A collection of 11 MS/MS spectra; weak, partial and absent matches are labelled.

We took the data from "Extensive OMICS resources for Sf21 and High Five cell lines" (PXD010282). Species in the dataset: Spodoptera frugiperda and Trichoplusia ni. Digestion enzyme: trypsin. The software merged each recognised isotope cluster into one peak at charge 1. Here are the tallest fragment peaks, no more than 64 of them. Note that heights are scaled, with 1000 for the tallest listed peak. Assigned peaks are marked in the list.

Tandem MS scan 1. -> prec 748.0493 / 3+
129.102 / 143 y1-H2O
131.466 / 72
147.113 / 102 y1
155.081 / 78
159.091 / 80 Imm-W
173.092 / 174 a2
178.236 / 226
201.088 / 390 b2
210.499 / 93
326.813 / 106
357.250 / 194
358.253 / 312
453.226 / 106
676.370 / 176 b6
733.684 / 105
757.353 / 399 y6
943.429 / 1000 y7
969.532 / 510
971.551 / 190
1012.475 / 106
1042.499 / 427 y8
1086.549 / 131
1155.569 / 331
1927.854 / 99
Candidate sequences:
- AEIAKYPNAQLVWSQEEHK picked at isotope +1	90%
Calculated mass: 2240.1226 Da; Bonds covered: 6 of 18

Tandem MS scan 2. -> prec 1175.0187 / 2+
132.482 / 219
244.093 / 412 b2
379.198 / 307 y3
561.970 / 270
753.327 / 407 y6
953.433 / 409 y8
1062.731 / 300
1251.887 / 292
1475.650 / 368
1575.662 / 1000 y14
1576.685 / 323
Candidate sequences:
- NETSDLLTGSDFDSIC(cam)DVTMK picked at isotope +1	90%
Calculated mass: 2347.0196 Da; Bonds covered: 5 of 20

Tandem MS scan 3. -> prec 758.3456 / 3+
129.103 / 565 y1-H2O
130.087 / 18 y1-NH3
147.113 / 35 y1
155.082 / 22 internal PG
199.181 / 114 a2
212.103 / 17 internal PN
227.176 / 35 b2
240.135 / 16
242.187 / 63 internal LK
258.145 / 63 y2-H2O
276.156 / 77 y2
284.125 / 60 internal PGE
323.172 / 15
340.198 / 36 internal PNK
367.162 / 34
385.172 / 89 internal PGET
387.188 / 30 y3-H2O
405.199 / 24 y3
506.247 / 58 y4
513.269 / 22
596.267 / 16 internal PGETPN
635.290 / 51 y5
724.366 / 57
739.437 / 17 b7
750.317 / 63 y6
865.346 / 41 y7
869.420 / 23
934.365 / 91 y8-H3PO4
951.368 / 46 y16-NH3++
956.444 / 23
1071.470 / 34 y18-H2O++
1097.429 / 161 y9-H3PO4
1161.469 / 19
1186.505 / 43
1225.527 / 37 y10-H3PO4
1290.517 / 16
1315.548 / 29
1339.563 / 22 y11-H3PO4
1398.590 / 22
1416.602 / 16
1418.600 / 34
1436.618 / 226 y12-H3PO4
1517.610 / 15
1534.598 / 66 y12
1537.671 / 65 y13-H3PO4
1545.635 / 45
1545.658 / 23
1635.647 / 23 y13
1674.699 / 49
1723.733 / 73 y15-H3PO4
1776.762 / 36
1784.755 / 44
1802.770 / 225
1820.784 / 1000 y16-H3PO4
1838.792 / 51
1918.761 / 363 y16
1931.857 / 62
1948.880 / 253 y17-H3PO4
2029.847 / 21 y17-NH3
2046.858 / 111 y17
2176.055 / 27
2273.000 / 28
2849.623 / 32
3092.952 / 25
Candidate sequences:
- LLKPGETPNKYS(ph)DDETEEK	99%
Calculated mass: 2272.0148 Da; Error: +0.1 ppm; Bonds covered: 11 of 18

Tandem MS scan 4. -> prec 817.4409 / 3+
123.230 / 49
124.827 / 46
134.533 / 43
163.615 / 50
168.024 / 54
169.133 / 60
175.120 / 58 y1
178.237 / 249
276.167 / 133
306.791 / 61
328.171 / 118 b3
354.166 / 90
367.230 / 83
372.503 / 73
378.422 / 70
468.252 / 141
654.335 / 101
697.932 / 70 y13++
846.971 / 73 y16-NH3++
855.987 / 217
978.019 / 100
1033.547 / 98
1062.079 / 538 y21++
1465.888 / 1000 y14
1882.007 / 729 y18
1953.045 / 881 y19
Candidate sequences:
- MPVGIAGDEN(deam)AVVTGELGRPLVVR	80%

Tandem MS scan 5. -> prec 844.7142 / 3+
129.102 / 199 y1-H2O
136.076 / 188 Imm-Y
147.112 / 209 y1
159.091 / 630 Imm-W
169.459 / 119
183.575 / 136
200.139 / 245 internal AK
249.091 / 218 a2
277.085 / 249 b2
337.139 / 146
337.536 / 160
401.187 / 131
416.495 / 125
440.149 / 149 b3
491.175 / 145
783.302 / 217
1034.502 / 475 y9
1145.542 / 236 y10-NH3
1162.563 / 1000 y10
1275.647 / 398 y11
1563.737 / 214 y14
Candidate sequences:
- M(ox)EYQDVWSSNIQDDSEEIAKK picked at isotope +1	90%
Calculated mass: 2530.1170 Da; Bonds covered: 7 of 20

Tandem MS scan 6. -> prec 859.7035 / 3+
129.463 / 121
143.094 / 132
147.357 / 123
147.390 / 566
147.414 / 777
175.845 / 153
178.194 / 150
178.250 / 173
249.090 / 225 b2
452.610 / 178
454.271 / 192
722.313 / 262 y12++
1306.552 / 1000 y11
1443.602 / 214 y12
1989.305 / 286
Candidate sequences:
- M(ox)TASYSEISFHSDQGQTEEQER picked at isotope +1	60%

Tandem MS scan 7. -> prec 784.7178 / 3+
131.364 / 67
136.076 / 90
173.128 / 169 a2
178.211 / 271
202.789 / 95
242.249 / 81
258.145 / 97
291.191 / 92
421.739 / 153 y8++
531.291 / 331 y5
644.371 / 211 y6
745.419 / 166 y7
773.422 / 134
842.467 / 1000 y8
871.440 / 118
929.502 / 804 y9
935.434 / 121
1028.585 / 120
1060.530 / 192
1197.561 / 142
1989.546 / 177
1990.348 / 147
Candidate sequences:
- LSN(deam)GFVVESC(cam)ETVSPTLGNNVK	90%
Calculated mass: 2351.1315 Da; Error: +0.0 ppm; Bonds covered: 5 of 21

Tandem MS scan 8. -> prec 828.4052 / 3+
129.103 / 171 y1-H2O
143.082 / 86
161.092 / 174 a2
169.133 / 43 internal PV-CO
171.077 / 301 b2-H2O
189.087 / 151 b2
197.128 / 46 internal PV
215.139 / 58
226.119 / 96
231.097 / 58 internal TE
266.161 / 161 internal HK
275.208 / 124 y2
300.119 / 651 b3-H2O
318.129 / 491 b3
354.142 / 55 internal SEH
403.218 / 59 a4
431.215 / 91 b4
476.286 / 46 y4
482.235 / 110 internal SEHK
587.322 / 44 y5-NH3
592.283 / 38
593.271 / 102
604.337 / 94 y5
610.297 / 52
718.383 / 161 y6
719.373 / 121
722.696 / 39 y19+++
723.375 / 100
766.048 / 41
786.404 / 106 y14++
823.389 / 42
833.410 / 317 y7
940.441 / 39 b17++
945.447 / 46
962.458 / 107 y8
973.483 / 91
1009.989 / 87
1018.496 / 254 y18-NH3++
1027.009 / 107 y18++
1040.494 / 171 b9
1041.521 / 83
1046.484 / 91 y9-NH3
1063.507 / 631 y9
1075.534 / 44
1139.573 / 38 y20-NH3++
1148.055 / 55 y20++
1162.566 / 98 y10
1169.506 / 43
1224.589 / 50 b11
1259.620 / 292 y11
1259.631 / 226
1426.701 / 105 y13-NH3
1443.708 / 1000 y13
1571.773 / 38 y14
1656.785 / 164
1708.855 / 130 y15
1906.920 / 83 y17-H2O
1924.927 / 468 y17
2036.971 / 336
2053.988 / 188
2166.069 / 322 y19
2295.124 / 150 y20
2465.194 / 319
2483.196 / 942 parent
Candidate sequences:
- STEIQSEHKPSPVTEN(deam)NQSNKK	65%
- STEIQSEHKPSPVTENN(deam)QSNKK	35%
Too few site-determining ions to place the modification firmly.

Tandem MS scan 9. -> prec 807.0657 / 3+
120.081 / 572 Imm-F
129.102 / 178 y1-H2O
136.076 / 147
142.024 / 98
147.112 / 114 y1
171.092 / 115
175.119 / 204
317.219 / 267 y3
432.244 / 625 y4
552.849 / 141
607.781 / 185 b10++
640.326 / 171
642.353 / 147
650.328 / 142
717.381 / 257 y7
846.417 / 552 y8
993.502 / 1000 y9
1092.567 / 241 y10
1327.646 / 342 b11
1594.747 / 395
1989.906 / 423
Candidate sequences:
- FPDKPKPEDC(cam)LVFEDAVN(deam)GIK	90%
Calculated mass: 2418.1777 Da; Error: -1.0 ppm; Bonds covered: 8 of 20

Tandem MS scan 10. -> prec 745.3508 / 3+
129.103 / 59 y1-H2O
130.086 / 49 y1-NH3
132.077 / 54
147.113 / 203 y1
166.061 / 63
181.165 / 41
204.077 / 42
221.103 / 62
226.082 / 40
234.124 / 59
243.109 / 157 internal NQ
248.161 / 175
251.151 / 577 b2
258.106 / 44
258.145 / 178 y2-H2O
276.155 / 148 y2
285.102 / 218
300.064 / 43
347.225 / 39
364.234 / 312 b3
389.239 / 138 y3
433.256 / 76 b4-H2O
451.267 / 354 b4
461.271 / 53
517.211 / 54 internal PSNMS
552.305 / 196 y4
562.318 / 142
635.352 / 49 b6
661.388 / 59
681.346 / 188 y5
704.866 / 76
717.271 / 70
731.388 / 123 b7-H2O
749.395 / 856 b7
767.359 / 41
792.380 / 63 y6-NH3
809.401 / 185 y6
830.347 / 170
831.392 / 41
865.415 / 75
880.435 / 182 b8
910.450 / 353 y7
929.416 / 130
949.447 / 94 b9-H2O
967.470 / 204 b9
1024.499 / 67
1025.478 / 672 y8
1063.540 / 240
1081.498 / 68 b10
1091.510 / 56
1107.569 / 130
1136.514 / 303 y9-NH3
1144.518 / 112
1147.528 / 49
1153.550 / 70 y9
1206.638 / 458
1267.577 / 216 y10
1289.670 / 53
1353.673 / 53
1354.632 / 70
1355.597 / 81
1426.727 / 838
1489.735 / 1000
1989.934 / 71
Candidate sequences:
- LHISPSNMSNQN(deam)TQEYLEK	98%
Calculated mass: 2233.0321 Da; Error: -0.7 ppm; Bonds covered: 16 of 18

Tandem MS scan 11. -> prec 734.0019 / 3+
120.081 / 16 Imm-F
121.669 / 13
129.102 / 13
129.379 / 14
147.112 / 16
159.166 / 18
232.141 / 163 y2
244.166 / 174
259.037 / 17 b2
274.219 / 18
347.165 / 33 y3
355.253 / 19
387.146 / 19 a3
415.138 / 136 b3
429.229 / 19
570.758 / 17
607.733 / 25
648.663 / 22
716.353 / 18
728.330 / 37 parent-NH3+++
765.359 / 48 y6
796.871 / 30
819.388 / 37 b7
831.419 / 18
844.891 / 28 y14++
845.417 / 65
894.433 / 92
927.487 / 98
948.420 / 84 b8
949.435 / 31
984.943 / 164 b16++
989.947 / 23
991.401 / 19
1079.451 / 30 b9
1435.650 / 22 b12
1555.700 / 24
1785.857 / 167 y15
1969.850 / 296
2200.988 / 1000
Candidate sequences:
- C(pyrocam)DRPPPLEMLNEFRDDGR	75%